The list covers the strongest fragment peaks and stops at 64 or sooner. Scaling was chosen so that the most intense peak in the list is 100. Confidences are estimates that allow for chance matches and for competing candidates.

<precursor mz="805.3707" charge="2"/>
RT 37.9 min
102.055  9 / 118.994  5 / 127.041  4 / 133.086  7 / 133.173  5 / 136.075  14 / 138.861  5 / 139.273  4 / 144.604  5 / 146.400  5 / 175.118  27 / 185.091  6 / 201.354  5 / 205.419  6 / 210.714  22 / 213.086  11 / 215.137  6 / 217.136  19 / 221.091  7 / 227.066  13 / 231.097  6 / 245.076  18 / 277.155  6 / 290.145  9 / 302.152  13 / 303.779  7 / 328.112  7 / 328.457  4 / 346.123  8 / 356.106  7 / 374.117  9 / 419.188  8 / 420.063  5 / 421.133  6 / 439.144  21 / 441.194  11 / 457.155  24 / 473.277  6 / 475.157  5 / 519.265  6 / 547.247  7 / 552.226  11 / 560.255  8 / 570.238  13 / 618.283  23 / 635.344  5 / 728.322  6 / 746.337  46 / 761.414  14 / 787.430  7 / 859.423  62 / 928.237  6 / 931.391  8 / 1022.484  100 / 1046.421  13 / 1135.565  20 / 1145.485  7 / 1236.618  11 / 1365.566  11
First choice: EDETLYIQAQEDR [firm]
Modified residues: none
Monoisotopic mass: 1608.7267 Da
Bonds covered: 11 of 12
Protein match: Arp2/3 complex 34 kDa subunit (LOC116308718, A0A6P8J5R1)
Interpreted peaks:
1022.484 y8
859.423 y7
746.337 y6
175.118 y1
457.155 b4-H2O
618.283 y5
1135.565 y9
245.076 b2
136.075 Y immonium
570.238 b5-H2O
227.066 b2-H2O
1236.618 y10
213.086 ET-H2O internal
290.145 y2
102.055 a1
374.117 b3
419.188 y3
346.123 a3
547.247 y4
356.106 b3-H2O
728.322 y6-H2O
215.137 TL internal
231.097 ET internal
277.155 LY internal

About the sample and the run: The origin of the sample is Actinia fragacea. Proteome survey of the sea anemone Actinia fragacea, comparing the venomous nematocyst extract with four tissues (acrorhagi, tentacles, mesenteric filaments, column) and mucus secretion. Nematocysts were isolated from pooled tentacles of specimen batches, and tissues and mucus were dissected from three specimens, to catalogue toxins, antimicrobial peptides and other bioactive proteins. The protease used was trypsin. Data were collected with HCD fragmentation on Q Exactive HF.